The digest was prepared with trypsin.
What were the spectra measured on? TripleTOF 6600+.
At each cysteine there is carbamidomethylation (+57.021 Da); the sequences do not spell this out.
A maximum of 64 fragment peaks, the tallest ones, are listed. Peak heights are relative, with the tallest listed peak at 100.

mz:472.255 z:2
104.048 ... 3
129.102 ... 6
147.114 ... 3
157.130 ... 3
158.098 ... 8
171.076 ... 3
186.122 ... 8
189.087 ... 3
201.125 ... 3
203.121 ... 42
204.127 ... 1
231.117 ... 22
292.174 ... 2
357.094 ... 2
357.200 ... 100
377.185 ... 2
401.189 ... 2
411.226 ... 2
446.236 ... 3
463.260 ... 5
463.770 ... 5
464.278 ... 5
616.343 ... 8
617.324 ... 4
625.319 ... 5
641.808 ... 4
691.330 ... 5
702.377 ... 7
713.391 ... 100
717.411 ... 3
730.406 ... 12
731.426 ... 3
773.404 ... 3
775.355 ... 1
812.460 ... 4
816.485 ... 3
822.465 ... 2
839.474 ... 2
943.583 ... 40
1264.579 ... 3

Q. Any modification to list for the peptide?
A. No, none.

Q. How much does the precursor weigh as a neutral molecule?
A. The m/z less the proton mass (1.00728), all multiplied by 2, is 942.495 Da.

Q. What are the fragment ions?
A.
147.11	y1
446.24	y5
616.34	y7
713.39	y8
357.20	y8++
812.46	y9
231.12	b2
129.10	y1-H2O
186.12	y2-H2O
203.12	a2

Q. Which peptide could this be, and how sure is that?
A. MVPGLGQGGK [0.99]